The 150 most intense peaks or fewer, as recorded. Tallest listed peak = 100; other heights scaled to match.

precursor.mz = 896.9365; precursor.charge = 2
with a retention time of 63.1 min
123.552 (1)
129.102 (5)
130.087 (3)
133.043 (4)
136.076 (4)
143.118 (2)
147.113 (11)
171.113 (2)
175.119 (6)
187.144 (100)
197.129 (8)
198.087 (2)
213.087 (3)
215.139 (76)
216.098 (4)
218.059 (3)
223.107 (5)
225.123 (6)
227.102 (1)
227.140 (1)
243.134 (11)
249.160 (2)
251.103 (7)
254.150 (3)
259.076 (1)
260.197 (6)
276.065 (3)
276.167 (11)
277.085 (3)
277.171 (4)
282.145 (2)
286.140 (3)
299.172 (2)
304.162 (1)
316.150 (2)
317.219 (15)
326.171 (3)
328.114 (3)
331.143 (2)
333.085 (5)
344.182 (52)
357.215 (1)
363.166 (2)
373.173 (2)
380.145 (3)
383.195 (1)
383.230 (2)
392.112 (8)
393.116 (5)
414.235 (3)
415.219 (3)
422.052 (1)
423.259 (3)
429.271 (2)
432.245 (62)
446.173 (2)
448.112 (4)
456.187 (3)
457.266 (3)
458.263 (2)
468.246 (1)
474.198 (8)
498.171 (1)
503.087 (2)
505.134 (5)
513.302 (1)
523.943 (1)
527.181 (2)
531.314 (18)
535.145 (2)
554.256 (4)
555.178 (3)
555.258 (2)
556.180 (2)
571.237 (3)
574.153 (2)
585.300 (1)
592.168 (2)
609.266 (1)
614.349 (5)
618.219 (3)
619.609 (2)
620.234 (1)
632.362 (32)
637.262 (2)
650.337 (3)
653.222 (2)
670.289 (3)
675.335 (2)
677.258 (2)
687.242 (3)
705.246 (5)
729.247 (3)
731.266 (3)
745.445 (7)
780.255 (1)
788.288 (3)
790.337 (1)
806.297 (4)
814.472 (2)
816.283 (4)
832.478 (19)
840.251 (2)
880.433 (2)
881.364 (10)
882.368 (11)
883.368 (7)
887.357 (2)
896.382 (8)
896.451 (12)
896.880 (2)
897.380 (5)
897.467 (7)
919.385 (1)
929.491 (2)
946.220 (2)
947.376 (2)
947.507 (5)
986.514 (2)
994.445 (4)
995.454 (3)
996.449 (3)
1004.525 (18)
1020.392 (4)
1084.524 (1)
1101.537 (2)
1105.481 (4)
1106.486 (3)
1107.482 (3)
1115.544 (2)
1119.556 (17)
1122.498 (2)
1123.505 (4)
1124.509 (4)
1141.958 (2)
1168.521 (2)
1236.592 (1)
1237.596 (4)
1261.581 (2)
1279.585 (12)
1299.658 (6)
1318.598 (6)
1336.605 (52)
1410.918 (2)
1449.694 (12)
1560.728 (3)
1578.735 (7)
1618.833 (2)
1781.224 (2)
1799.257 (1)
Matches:
1. TIEIGC(cam)DGDSITVN(deam)GIK | 0.99
Modified residues: carbamidomethylation on C6 and deamidation on N14; Matched intensity: 66%; Backbone bonds with an ion: 15 of 16; Neutral mass: 1791.858 Da; Order not shown by the fragments: T1-I2
Fragment ions: 187.144 a2; 215.139 b2; 432.245 y4; 1336.605 y13; 344.182 b3; 632.362 y6; 832.478 y8; 1004.525 y10; 531.314 y5; 1119.556 y11; 317.219 y3; 1279.585 y12; 1449.694 y14; 243.134 int(IE); 147.113 y1; 197.129 b2-H2O; 745.445 y7; 1578.735 y15; 1318.598 y13-H2O; 225.123 int(IE-H2O); 260.197 y2; 333.085 int(GC(cam)D); 614.349 y6-H2O; 129.102 y1-H2O; 947.507 y9; 448.112 int(C(cam)DGD); 133.043 imm. C(cam); 326.171 b3-H2O; 1560.728 y15-H2O; 218.059 int(GC(cam)); 457.266 b4; 276.065 int(C(cam)D); 415.219 y4-NH3; 130.087 y1-NH3; 414.235 y4-H2O; 286.140 int(N(deam)GI); 814.472 y8-H2O; 929.491 y9-H2O; 1101.537 y11-H2O; 171.113 int(IG); 143.118 int(IG-CO); 986.514 y10-H2O; 1261.581 y12-H2O; 316.150 int(DSI); 446.173 int(IGC(cam)D); 373.173 int(GDSI); 429.271 a4; 331.143 int(IGC(cam))

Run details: The sample was obtained from Homo sapiens. Recorded for this sample: clinical group: histologically normal; time: adult; material: pancreas; extract: basic reversed-phase peptide fractionation; method: basic reversed-phase fractionation, LTQ Orbitrap Elite; fraction: 02. Note that fragmentation was by HCD.